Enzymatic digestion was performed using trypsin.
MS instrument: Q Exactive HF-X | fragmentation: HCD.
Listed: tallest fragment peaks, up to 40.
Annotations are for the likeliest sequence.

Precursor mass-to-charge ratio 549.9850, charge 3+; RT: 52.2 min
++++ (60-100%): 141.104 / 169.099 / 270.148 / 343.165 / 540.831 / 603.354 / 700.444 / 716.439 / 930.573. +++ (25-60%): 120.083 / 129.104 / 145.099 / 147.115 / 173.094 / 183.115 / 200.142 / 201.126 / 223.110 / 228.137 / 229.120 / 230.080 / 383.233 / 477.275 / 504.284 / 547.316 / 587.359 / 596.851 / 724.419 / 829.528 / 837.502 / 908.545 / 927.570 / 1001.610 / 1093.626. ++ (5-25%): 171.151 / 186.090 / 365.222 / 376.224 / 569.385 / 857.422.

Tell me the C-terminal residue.
K = lysine.

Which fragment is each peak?
y1 (147.115); y7 (587.359); y8 (724.419); y9 (837.502); y10 (908.545); y12 (1093.626); y12++ (547.316); y13++ (596.851); b2 (229.120); b3 (343.165); y1-H2O (129.104); y2-H2O (200.142); a2 (201.126)

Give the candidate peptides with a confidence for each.
LDNLVNAAIHAGALGAK
Reliability: almost certain, 99%
Runners-up: none in contention

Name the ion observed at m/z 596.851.
The ion observed at m/z 596.851 is y13++. It represents the last 13 residues (VNAAIHAGALGAK), charge 2+.

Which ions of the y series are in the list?
y1, y7, y8, y9, y10, y12 and y13.

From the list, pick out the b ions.
b2 and b3.